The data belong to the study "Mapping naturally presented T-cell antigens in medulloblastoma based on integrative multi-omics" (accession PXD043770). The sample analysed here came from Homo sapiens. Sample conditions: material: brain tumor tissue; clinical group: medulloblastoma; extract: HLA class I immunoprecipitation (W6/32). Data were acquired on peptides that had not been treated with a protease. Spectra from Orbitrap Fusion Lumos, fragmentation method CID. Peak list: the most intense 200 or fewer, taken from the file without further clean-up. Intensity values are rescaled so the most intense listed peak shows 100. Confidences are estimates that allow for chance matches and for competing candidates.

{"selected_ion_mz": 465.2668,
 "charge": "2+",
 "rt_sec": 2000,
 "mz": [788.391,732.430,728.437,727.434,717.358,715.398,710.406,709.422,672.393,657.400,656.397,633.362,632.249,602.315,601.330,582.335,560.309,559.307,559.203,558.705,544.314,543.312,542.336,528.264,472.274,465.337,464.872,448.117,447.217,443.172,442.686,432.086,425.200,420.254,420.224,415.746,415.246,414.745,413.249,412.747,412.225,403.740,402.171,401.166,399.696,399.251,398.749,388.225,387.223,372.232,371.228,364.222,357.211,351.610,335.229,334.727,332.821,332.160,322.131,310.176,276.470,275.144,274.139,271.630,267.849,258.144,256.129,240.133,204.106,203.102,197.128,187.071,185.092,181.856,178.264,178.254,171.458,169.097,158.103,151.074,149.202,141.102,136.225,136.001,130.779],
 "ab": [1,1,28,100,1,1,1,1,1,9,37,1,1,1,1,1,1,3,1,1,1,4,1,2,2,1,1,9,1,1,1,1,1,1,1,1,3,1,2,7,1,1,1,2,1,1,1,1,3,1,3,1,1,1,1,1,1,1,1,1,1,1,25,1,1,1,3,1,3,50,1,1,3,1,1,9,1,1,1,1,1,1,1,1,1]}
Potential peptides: {"KEITALAPS": "99%"}
Chemical formula: C41H72N10O14 | Calculated mass: 928.5229 Da | Precursor mass error: -4.2 ppm | Matched intensity: 87% | Bonds covered: 7 of 8 | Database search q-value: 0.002 | Measured neutral mass: 928.519 Da
Fragment assignments:
m/z 203.102: y2
m/z 274.139: y3
m/z 387.223: y4
m/z 559.307: y6
m/z 672.393: y7
m/z 258.144: b2
m/z 371.228: b3
m/z 472.274: b4
m/z 543.312: b5
m/z 656.397: b6
m/z 727.434: b7
m/z 364.222: b7++
m/z 412.747: b8++
m/z 185.092: y2-H2O
m/z 256.129: y3-H2O
m/z 240.133: b2-H2O
m/z 709.422: b7-H2O
m/z 710.406: b7-NH3
m/z 403.740: b8-H2O++
m/z 141.102: int. AP-CO
m/z 169.097: int. AP
m/z 357.211: int. TALA
m/z 204.106: y2 13C
m/z 275.144: y3 13C
m/z 372.232: b3 13C
m/z 388.225: y4 13C
m/z 413.249: b8++ 13C
m/z 544.314: b5 13C
m/z 560.309: y6 13C
m/z 657.400: b6 13C
m/z 728.437: b7 13C